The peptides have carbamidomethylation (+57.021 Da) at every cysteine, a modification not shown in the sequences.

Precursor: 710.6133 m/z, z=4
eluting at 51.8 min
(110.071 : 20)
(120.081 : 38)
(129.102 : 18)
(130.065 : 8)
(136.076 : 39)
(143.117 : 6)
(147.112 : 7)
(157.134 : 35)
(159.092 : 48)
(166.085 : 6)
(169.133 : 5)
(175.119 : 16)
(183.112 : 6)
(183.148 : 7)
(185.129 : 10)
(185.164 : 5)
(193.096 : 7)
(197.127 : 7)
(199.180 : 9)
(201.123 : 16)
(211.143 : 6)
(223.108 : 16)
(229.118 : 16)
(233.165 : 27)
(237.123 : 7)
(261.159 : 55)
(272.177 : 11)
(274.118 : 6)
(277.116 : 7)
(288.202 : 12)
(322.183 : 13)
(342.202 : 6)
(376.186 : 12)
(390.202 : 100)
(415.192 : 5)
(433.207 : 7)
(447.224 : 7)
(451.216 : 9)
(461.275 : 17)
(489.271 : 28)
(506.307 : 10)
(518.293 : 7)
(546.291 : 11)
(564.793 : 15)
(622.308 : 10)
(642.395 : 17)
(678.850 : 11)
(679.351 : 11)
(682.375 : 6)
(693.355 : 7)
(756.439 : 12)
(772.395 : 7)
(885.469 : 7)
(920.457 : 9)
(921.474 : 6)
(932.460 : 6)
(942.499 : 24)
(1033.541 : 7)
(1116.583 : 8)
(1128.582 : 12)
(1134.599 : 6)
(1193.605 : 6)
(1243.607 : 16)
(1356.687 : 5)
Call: AIALHPEMGLTYWIDWGENPEIKR (confidence 99%)
PTMs: none
Backbone bonds with an ion: 11 of 23
Observed mass: 2838.424 Da
Stretches of unproven order: A1-I2, A3-H5, P6-L10, Y12-W13, G17-E18, P20-K23
Labelled peaks: {"110.071": "immonium H", "136.076": "immonium Y", "157.134": "a2+", "159.092": "immonium W", "175.119": "y1+", "185.129": "b2+", "506.307": "b5+", "564.793": "y9++", "622.308": "y10++", "642.395": "y5+", "678.850": "y11++", "679.351": "y11++ 13C", "756.439": "y6+", "942.499": "y8+", "1033.541": "b10+", "1116.583": "b11-H2O+", "1128.582": "y9+", "1134.599": "b11+", "1243.607": "y10+", "1356.687": "y11+"}

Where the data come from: Recorded for this sample: run type: standard. Note that fragmentation was by HCD. The sample consists of synthetic peptides.